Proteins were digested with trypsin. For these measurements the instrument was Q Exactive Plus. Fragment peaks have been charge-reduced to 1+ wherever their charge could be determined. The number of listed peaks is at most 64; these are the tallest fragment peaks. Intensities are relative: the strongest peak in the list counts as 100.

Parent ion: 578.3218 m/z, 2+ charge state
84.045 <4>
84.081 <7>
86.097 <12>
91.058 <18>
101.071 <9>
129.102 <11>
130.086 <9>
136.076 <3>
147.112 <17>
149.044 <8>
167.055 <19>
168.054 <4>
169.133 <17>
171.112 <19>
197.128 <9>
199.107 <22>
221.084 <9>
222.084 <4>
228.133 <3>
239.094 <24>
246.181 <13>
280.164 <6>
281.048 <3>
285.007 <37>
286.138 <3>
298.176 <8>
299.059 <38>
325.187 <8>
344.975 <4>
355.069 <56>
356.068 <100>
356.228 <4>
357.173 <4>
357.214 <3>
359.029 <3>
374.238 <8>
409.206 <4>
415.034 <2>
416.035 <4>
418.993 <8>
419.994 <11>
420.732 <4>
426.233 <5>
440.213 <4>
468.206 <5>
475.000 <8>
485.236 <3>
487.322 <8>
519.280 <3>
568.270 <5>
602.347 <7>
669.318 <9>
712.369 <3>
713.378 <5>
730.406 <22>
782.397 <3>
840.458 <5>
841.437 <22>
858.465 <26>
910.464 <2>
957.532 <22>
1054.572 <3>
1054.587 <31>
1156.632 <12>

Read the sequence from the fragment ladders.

Precursor: m/z 578.3218; charge: 2+; neutral mass: 1154.629 Da.

y series (read from the C-terminus; start 19.018, water plus a proton):
y1 147.112: +128.094 = K
y2 246.181: +99.069 = V
y3 374.238: +128.057 = Q
y4 487.322: +113.084 = L/I
y5 602.347: +115.025 = D
y6 730.406: +128.059 = Q
y7 858.465: +128.059 = Q
y8 957.532: +99.067 = V
y9 1054.587: +97.055 = P
From the last y ion up to MH+: 101.05 = T

b series | from N-terminus | start H+ (1.007):
b2 199.107: +198.100 = a gap that fits P + T (order open)
b3 298.176: +99.069 = V
b4 426.233: +128.057 = Q
b6 669.318: +243.085 = a gap that fits D + Q, or E + N, or G + W (order open)
b7 782.397: +113.079 = L/I
b8 910.464: +128.067 = Q
Step from the last b ion to MH+ less water: 227.16 = a gap that fits K + V (order open)

So the match is TPVQQDIQVK, and its mass works out to 1154.630 Da. The masses do not tell L from I, so that choice is not read from the ladders.

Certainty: near certain
Annotated peaks: immonium Q-NH3 (84.045) | immonium K-NH3 (84.081) | immonium L/I (86.097) | immonium Q (101.071) | y1-H2O (129.102) | y1-NH3 (130.086) | y1 (147.112) | a2 (171.112) | b2 (199.107) | y2 (246.181) | b3-H2O (280.164) | b3 (298.176) | int(PVQ) (325.187) | y3-H2O (356.228) | int(QDI) (357.173) | y3-NH3 (357.214) | y3 (374.238) | b4-NH3 (409.206) | y7-H2O 2+ (420.732) | b4 (426.233) | int(QQDI) (485.236) | y4 (487.322) | y9-NH3 2+ (519.280) | int(PVQQD) (568.270) | y5 (602.347) | b6 (669.318) | y6-NH3 (713.378) | y6 (730.406) | b7 (782.397) | y7-H2O (840.458) | y7-NH3 (841.437) | y7 (858.465) | b8 (910.464) | y8 (957.532) | y9 (1054.587)